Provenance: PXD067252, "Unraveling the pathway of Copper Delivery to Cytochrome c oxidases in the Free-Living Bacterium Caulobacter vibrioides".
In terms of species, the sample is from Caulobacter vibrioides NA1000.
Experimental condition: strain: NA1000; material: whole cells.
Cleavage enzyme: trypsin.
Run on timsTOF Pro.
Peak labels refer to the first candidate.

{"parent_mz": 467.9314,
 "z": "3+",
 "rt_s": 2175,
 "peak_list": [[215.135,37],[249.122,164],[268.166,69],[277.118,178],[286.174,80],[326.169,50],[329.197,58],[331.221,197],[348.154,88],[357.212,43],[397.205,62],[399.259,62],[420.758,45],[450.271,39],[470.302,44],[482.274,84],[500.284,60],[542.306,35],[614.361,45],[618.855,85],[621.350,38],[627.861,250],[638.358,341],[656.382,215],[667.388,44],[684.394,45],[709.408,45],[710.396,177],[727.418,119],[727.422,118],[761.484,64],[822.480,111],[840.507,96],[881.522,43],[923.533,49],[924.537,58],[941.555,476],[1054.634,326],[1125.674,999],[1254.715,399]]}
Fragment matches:
ion	m/z
y2+ +RR	331.221
y5+ +PID	656.382
y6+ +A	727.422
y7+ +L	840.507
y7++	420.758
y8+ +T	941.555
y9+ +L	1054.634
y10+ +A	1125.674
y11+ +E	1254.715
y11++	627.861
b2+ +FE	277.118
b3+ +A	348.154
y4-NH3+	542.306
y6-H2O+	709.408
y6-NH3+	710.396
y8-H2O+	923.533
y8-NH3+	924.537
y11-H2O++	618.855
a2+	249.122
internal ALT-H2O	268.166
internal ALT	286.174
internal PID	326.169
internal APID	397.205
internal ALTL	399.259
internal PIDR	482.274
Candidate: FEALTLAPIDRR
Confidence in the match: high, 99%
Elemental formula: C63H104N18O18
Precursor error: -3.7 ppm
Matched intensity: 80%
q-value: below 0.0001
From protein: Xaa-pro aminopeptidase (CCNA_01593, A0A0H3C8H0)
Residues: 547-558
Observed mass: 1400.772 Da